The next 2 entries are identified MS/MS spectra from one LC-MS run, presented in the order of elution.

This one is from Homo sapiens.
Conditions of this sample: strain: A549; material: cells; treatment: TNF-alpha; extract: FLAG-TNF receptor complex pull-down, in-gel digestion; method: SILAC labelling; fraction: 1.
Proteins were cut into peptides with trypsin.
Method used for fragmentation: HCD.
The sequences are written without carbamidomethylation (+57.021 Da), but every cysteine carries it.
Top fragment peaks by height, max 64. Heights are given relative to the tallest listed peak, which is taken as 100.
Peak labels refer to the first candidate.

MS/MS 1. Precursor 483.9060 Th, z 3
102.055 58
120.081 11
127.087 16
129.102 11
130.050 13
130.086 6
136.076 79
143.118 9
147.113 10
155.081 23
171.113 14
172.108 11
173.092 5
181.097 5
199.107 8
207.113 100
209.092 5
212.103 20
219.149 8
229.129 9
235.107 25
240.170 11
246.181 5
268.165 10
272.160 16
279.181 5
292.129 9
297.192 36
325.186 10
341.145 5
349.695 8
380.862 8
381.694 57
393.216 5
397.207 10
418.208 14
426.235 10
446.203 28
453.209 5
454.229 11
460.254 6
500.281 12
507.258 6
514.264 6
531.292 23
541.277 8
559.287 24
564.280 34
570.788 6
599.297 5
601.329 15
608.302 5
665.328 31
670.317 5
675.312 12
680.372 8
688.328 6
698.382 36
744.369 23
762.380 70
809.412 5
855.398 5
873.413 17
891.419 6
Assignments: 102.055 immonium E | 127.087 int. GP-CO | 129.102 y1-H2O | 130.086 y1-NH3 | 136.076 immonium Y | 143.118 int. GI-CO | 147.113 y1 | 155.081 int. GP | 171.113 int. GI | 181.097 int. PT-H2O | 199.107 int. PT | 207.113 a2 | 212.103 int. GPG | 235.107 b2 | 246.181 y2 | 268.165 int. PGI | 292.129 b3 | 325.186 int. GPGI | 349.695 y7-CH4SO^2 | 381.694 y7^2 | 393.216 y3 | 397.207 int. PGIE | 418.208 a5 | 446.203 b5 | 500.281 y5-CH4SO | 507.258 y4 | 531.292 a6 | 541.277 b6-H2O | 559.287 b6 | 564.280 y5 | 570.788 y11-H2O^2 | 599.297 y12-H2O^2 | 601.329 y6-CH4SO | 608.302 y12^2 | 665.328 y6 | 670.317 b7-H2O | 688.328 b7 | 698.382 y7-CH4SO | 744.369 y7-H2O | 762.380 y7 | 873.413 y8-H2O | 891.419 y8
Matches:
- AYGPGIEPTGNM[Oxidation]VK [99%]
Mods: oxidation on M12
Error: -0.5 ppm
Backbone bonds with an ion: 11 of 13

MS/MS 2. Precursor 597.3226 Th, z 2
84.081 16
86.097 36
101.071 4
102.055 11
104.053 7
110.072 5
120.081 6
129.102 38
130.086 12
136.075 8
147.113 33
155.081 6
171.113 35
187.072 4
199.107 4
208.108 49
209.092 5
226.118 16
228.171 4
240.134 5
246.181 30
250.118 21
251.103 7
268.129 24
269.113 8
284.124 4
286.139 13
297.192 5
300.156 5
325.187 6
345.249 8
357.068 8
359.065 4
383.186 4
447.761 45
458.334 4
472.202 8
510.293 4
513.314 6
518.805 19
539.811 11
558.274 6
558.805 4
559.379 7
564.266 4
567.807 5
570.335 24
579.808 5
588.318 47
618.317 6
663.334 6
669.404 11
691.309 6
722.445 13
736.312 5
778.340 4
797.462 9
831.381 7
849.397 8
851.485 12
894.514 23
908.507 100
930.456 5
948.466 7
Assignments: 84.081 immonium K-NH3 | 86.097 immonium L/I | 102.055 immonium E | 129.102 y1-H2O | 130.086 y1-NH3 | 136.075 immonium Y | 147.113 y1 | 187.072 int. GE | 228.171 y2-H2O | 246.181 y2 | 268.129 b2-H2O | 269.113 b2-NH3 | 286.139 b2 | 345.249 y3 | 458.334 y4 | 472.202 b4 | 510.293 y9-NH3^2 | 518.805 y9^2 | 559.379 y5 | 588.318 p-H2O^2 | 722.445 y6 | 736.312 b6 | 831.381 b7-H2O | 849.397 b7 | 851.485 y7 | 908.507 y8 | 930.456 b8-H2O | 948.466 b8
Matches:
- [Acetyl]-DKGEYTLVVK [99%]
Mods: acetylation on the N-terminus
Error: -2.8 ppm
Backbone bonds with an ion: 9 of 9